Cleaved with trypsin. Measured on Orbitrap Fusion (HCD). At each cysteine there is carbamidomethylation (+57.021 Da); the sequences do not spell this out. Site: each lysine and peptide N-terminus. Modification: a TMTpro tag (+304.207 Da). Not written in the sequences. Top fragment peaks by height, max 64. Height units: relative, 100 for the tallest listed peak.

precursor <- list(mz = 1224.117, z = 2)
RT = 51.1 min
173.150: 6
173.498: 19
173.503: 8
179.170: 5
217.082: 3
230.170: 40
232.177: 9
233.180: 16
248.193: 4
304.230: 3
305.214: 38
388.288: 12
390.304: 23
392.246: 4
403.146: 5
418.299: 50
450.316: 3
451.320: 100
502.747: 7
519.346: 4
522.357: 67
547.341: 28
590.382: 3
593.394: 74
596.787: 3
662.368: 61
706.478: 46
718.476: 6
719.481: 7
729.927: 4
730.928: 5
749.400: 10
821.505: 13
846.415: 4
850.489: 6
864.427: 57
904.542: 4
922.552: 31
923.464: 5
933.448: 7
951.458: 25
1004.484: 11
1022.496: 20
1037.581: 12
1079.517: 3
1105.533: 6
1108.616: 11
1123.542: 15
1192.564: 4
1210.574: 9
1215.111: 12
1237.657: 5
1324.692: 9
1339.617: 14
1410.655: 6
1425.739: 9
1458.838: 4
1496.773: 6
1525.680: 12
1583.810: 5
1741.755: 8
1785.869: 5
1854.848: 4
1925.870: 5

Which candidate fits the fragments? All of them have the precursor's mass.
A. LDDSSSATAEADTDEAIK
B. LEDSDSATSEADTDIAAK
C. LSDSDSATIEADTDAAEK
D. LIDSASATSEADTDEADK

B
For the b and y ions, the match counts are 2 for A, 29 for B, 2 for C and 2 for D.

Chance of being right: 0.99
Explained peaks: 451.320 = y1, 522.357 = y2, 593.394 = y3, 706.478 = y4, 821.505 = y5, 922.552 = y6, 1037.581 = y7, 1108.616 = y8, 1237.657 = y9, 1324.692 = y10, 1425.739 = y11, 1496.773 = y12, 1583.810 = y13, 1785.869 = y15, 418.299 = b1, 547.341 = b2, 662.368 = b3, 749.400 = b4, 864.427 = b5, 951.458 = b6, 1022.496 = b7, 1123.542 = b8, 1210.574 = b9, 1339.617 = b10, 1410.655 = b11, 1525.680 = b12, 1741.755 = b14, 1854.848 = b15, 1925.870 = b16, 904.542 = y6-H2O, 846.415 = b5-H2O, 933.448 = b6-H2O, 1004.484 = b7-H2O, 1105.533 = b8-H2O, 1192.564 = b9-H2O, 390.304 = a1, 519.346 = a2, 923.464 = a6, 1215.111 = p-H2O²⁺, 217.082 = int(SE), 403.146 = int(SEAD), 305.214 = whole tag